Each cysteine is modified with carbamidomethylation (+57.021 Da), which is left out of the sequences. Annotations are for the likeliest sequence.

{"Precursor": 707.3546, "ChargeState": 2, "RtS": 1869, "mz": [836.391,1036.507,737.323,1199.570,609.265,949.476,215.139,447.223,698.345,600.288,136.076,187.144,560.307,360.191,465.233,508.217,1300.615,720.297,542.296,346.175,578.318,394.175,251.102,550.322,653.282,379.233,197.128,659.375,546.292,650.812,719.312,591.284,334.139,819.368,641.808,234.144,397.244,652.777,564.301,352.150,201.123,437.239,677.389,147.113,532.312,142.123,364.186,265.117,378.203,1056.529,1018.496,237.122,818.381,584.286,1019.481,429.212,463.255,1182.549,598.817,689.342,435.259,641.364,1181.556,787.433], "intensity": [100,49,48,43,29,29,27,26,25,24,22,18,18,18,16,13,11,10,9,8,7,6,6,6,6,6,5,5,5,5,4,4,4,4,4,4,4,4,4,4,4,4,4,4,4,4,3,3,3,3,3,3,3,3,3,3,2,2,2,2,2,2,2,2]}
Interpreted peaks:
- Y immonium, 136.076
- y1, 147.113
- a2, 187.144
- b2-H2O, 197.128
- internal-SI, 201.123
- b2, 215.139
- y2, 234.144
- internal-TY-CO, 237.122
- internal-YS, 251.102
- internal-TY, 265.117
- internal-TYS-H2O, 334.139
- internal-YSI-H2O, 346.175
- internal-TYS, 352.150
- b3-H2O, 360.191
- internal-YSI, 364.186
- b3, 378.203
- y3, 394.175
- a4, 437.239
- b4-H2O, 447.223
- internal-YSIV, 463.255
- b4, 465.233
- y4, 508.217
- a5, 550.322
- b5-H2O, 560.307
- b5, 578.318
- y10-H2O++, 591.284
- y10++, 600.288
- y5, 609.265
- y11-H2O++, 641.808
- y11++, 650.812
- b6-H2O, 659.375
- b6, 677.389
- p-H2O++, 698.345
- y6-H2O, 719.312
- y6-NH3, 720.297
- y6, 737.323
- b7-H2O, 787.433
- y7-H2O, 818.381
- y7-NH3, 819.368
- y7, 836.391
- y8, 949.476
- y9-H2O, 1018.496
- y9-NH3, 1019.481
- y9, 1036.507
- y10-H2O, 1181.556
- y10-NH3, 1182.549
- y10, 1199.570
- y11, 1300.615
Call: ITYSIVQTNCSK
Est. probability: 99%
Mods: only the fixed ones
Formula: C60H100N16O21S
Mass error: -1.6 ppm
Share of listed intensity explained: 91%
Cleavages seen: 11 of 11
Measured neutral mass: 1412.695 Da
Order taken from the database: none

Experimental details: Conditions of this sample: run type: standard. Fragmentation used: HCD. The sample consists of synthetic peptides.